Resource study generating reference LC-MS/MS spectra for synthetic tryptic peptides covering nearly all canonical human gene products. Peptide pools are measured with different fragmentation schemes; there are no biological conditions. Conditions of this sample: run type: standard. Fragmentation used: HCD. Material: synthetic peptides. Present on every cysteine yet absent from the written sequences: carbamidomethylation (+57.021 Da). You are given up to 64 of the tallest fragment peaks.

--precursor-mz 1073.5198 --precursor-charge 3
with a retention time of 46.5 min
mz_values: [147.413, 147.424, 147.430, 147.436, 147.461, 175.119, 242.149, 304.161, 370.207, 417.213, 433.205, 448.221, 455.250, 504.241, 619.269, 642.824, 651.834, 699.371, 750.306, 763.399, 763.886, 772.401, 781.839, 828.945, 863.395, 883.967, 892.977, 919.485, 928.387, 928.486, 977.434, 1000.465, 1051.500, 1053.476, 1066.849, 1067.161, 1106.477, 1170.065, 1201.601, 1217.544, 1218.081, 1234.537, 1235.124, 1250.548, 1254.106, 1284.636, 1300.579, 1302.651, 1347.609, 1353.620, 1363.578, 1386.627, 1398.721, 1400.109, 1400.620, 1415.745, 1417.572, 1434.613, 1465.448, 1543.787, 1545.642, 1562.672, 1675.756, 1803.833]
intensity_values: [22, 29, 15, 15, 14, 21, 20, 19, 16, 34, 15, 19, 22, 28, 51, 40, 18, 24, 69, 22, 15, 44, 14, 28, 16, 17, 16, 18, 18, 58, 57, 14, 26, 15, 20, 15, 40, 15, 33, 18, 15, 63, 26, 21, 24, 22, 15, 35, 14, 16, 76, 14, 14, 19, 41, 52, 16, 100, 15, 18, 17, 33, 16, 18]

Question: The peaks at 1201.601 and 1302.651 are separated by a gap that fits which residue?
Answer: The difference is 101.050, which corresponds to threonine (T), residue mass 101.048.

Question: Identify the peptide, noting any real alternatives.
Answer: TATLSQEKNDLTIQLQAEQENLMDAEER
Confidence: 99%
Competing matches: none

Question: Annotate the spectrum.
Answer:
ion	m/z
y12	1434.61
y11	1363.58
y6	750.31
y10	1234.54
b17++	928.49
y8	977.43
b13	1415.75
y5	619.27
b14++	772.40
b12-H2O++	642.82
y9	1106.48
b12	1302.65
b11	1201.60
y13	1562.67
b15++	828.95
y4	504.24
b22++	1235.12
b13-H2O++	699.37
b12-H2O	1284.64
b14-H2O++	763.40
y1	175.12
int. IQ	242.15
y2	304.16
b12++	651.83
b14	1543.79
y15	1803.83
b17-H2O++	919.49
y13-NH3	1545.64
b16-H2O++	883.97
b16++	892.98
y7	863.40
int. QLQ	370.21
y14	1675.76
b21-NH3++	1170.07
y3	433.21
b14-NH3++	763.89
y17-H2O++	1000.47
b13-NH3	1398.72
y13++	781.84

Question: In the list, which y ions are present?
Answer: y1, y2, y3, y4, y5, y6, y7, y8, y9, y10, y11, y12, y13, y14 and y15.

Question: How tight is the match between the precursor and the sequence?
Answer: The mass error is -1.0 ppm, as the calculated m/z is 1073.5209.

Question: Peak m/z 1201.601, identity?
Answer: The peak at m/z 1201.601 belongs to b11, i.e. the first 11 residues (TATLSQEKNDL), charge 1+.